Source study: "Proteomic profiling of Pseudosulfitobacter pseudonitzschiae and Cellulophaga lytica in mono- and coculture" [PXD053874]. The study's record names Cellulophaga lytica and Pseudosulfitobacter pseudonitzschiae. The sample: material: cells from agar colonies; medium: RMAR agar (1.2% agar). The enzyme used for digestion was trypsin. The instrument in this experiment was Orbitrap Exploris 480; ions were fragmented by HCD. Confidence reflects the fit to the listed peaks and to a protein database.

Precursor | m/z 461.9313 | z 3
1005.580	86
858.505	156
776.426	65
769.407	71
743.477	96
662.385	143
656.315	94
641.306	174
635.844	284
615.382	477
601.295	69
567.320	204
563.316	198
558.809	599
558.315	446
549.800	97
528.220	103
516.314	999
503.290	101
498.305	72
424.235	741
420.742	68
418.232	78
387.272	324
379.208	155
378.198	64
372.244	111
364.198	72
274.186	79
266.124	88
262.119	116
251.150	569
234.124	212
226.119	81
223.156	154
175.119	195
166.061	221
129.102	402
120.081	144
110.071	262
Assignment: LHQFDKVELVR (very strong)
Formula: C63H102N18O17
Precursor mass error: +3.6 ppm
Share of listed intensity explained: 77%
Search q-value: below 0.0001
Protein: Serine--tRNA ligase (Celly_1767, F0RBG9)
Position in protein: 280-290
Observed mass: 1382.772 Da
Interpreted peaks:
110.071,H immonium
120.081,F immonium
175.119,y1
223.156,a2
251.150,b2
266.124,int HQ
274.186,y2
372.244,y6(2+)
379.208,b3
387.272,y3
424.235,y10(3+)
498.305,y4-18
503.290,y8(2+)
516.314,y4
528.220,int HQFD
558.315,y9-18(2+)
558.809,y9-17(2+)
567.320,y9(2+)
615.382,y5
635.844,y10(2+)
641.306,b5
743.477,y6
769.407,b6
858.505,y7
1005.580,y8